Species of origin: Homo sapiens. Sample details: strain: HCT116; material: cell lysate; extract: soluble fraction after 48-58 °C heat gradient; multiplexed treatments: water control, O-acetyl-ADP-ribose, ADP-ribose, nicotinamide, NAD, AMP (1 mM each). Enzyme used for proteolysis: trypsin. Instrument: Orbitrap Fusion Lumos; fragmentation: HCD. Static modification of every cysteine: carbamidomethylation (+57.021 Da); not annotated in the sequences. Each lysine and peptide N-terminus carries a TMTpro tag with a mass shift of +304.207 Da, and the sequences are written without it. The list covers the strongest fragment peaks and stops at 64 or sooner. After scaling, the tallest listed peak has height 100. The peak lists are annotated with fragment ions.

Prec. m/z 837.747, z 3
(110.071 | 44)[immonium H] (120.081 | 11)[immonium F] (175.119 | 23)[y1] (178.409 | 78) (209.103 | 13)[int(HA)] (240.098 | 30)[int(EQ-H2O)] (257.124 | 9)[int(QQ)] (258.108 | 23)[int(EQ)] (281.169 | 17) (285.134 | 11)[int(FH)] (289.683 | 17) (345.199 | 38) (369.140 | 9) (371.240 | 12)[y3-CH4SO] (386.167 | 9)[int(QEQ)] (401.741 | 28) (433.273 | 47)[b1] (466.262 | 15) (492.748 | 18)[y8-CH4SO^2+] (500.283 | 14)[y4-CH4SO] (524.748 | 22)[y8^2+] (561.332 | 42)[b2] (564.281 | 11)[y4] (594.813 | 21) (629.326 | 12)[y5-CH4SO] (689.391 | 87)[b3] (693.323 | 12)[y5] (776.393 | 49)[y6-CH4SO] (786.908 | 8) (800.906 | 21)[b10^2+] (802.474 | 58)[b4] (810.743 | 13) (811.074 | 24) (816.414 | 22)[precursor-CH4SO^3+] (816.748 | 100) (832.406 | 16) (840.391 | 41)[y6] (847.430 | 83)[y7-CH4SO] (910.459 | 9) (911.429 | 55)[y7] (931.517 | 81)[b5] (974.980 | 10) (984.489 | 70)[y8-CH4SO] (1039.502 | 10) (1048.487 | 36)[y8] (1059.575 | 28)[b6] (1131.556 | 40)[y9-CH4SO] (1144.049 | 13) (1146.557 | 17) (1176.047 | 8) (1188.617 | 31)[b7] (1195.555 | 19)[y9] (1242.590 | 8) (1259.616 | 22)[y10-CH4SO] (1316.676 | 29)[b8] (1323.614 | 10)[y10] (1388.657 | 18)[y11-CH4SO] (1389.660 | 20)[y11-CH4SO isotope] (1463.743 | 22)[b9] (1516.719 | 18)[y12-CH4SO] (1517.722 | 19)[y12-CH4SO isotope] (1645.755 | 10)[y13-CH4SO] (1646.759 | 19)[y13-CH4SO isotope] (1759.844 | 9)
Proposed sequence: QQQLEQEQFHAFEEM[+15.9949]IR 0.99
PTMs: oxidation on M15 | Chemical formula: C103[13C]7H168N28[15N]2O35S | Explained intensity: 73% | Cleavages seen: 14 of 16 | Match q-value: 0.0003 | Source protein: STAM-binding protein (STAMBP, O95630) | Location: 154-170 | Taxon: Homo sapiens